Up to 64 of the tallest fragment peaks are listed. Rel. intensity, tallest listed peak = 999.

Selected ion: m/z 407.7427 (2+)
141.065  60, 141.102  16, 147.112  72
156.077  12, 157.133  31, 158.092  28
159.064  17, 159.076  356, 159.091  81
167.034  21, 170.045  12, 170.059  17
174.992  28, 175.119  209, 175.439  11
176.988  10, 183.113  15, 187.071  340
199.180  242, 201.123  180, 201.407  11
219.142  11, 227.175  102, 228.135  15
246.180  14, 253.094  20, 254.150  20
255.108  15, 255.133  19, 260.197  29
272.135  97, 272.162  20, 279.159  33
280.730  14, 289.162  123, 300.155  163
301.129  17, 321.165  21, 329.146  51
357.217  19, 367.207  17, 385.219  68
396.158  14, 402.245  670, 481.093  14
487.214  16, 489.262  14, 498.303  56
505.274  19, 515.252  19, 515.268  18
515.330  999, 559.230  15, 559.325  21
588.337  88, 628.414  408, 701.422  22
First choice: DALLLNR (0.99)
Elemental formula: C35H63N11O11
Bonds covered: 5 of 6
Protein: UDP-N-acetylmuramoylalanine--D-glutamate ligase (murD, A0A1Z3NDP4)
Position in protein: 214-220
Protein's organism: Bdellovibrio bacteriovorus
Stretches of unproven order: D1-A2
Fragment assignments: 515.33 = y4 | 402.25 = y3 | 628.41 = y5 | 159.08 = a2 | 187.07 = b2 | 199.18 = int(LL-CO) | 175.12 = y1 | 300.16 = b3 | 289.16 = y2 | 227.18 = int(LL) | 272.14 = y2-NH3 | 385.22 = y3-NH3 | 498.30 = y4-NH3 | 158.09 = y1-NH3 | 272.16 = a3 | 228.14 = int(LN)

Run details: The study tests whether the histone-fold protein Bd0055 is an abundant chromatin component in the predatory bacterium Bdellovibrio bacteriovorus. Label-free proteomics was done on whole cell extracts of attack-phase cells and on sucrose-gradient fractions (soluble top fraction versus nucleoid fraction) to measure protein abundance and nucleoid enrichment. This deposit holds whole cell extract runs and top-fraction runs, each in duplicate. The enzyme used for digestion was trypsin. Fragmentation type: HCD.